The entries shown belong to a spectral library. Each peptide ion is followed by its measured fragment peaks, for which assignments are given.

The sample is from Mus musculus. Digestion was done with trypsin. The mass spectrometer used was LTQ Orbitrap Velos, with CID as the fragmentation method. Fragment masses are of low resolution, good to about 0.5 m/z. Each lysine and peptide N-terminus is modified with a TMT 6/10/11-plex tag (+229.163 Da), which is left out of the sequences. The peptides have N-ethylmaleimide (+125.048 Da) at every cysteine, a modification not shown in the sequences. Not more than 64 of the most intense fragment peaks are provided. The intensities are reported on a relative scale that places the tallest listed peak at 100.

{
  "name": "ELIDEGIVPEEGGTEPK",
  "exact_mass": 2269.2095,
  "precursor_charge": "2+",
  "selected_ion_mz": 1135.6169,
  "peaks": [[472.36, 5, "b2"], [473.30, 28, "y2"], [474.32, 3, "y2 isotope"], [585.45, 9, "b3"], [602.46, 2, "y3"], [700.40, 34, "b4"], [701.43, 6, "b4 isotope"], [760.52, 4, "y5"], [817.50, 13, "y6"], [818.55, 3, "y6 isotope"], [829.46, 15, "b5"], [830.34, 5, "b5 isotope"], [886.41, 16, "b6"], [946.44, 9, "y7"], [971.55, 5, "a7"], [972.35, 3], [977.48, 6], [998.54, 3], [999.52, 51, "b7"], [1000.51, 13, "b7 isotope"], [1001.49, 6], [1057.28, 4], [1070.66, 5, "a8"], [1071.49, 4], [1075.58, 4, "y8"], [1086.01, 3], [1087.44, 3], [1090.47, 3], [1092.48, 12], [1098.55, 97, "b8"], [1099.57, 26, "b8 isotope"], [1100.60, 6], [1102.78, 3], [1103.58, 7], [1113.80, 6], [1116.65, 3], [1117.73, 4], [1118.46, 15], [1119.28, 4], [1126.66, 3, "parent-H2O^2"], [1154.41, 6], [1171.76, 5], [1172.52, 100, "y9"], [1173.55, 31, "y9 isotope"], [1174.56, 10], [1271.57, 24, "y10"], [1272.55, 8, "y10 isotope"], [1273.55, 3], [1276.71, 3], [1324.60, 8, "b10"], [1441.68, 19, "y12"], [1453.69, 8, "b11"], [1454.59, 2, "b11 isotope"], [1552.76, 5, "y13-H2O"], [1570.69, 19, "y13"], [1571.70, 6, "y13 isotope"], [1572.84, 2], [1668.72, 3], [1685.79, 7, "y14"], [1779.76, 4, "b15-H2O"], [1797.88, 19, "b15"], [1798.84, 7], [1799.78, 5], [1911.85, 2, "y16"]]
}
ID confidence: 99%